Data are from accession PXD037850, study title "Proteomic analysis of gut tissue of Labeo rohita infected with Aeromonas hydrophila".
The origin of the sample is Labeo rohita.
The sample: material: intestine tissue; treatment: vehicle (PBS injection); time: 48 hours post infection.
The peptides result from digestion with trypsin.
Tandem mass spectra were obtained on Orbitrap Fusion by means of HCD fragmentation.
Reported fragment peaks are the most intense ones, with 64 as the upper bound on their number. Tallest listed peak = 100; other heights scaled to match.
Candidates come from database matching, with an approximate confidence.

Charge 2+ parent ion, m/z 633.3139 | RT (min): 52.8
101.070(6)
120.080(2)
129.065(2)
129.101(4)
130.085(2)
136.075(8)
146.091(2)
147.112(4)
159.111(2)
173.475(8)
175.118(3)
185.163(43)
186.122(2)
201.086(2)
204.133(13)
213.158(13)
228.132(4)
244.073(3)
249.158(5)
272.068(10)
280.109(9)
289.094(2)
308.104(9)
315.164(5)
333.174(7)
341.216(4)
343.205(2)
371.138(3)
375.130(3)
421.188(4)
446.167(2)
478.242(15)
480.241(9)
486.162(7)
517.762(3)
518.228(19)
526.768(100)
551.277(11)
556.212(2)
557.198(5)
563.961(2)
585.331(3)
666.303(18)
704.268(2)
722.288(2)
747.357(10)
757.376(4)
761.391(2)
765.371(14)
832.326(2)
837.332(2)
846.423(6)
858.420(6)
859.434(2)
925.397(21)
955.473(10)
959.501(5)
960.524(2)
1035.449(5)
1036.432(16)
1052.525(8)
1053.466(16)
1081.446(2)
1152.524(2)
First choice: LVQC[+57.0215]VDAFEGK
Reliability: very high
Close rivals: nothing close
Theoretical neutral mass: 1264.6122 Da | Precursor mass error: +0.8 ppm | Intensity explained: 50% | Observed mass: 1264.613 Da
Fragment annotation: 185.163 a2, 925.397 y8, 518.228 y9-H2O^2, 666.303 y6, 1053.466 y9, 1036.432 y9-NH3, 765.371 y7, 213.158 b2, 204.133 y2, 551.277 y5, 747.357 y7-H2O, 480.241 y4, 333.174 y3, 101.070 imm(Q), 1035.449 y9-H2O, 315.164 y3-H2O, 341.216 b3, 228.132 int VQ, 129.101 y1-H2O, 147.112 y1, 375.130 int C[+57.0215]VD, 289.094 int QC[+57.0215], 1152.524 y10, 120.080 imm(F), 446.167 int C[+57.0215]VDA, 130.085 y1-NH3, 186.122 y2-H2O